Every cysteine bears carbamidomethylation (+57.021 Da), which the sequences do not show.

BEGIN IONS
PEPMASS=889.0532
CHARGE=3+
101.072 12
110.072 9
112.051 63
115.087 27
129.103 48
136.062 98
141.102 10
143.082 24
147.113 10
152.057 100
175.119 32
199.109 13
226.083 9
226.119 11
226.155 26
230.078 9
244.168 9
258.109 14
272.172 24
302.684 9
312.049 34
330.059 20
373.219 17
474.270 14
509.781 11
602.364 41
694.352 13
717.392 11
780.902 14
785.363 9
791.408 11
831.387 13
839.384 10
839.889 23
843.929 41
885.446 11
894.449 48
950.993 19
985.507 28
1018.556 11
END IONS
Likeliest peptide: AADNQS(+79.97)LTGS(+79.97)VRDGDTSLDKTPTR (prob. 95%)
Molecular formula: C100H171N33O48P2
Precursor neutral mass: 2664.138 Da
Residues whose order the peaks leave open: N4-S10, V11-D15, T16-L18, P22-T23
Fragment ions: {"101.072": "immonium Q", "115.087": "a2", "143.082": "b2", "175.119": "y1", "258.109": "b3", "373.219": "y3", "474.270": "y4", "509.781": "y9^2+", "602.364": "y5", "717.392": "y6", "780.902": "y14^2+", "843.929": "y16-H3PO4^2+", "894.449": "y17-H3PO4^2+", "950.993": "y18-H3PO4^2+", "1018.556": "y9"}

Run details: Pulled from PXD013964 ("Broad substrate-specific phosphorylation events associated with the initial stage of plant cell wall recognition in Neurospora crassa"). The sample analysed here came from Neurospora crassa. The sample: strain: FGSC 2489; genotype: wild type; medium: Vogel's salts, pre-grown on 2% sucrose; treatment: D-glucose; dose: 2 mM; time: 2 minute; extract: IMAC phosphopeptide enrichment. Analysis was carried out on Q Exactive.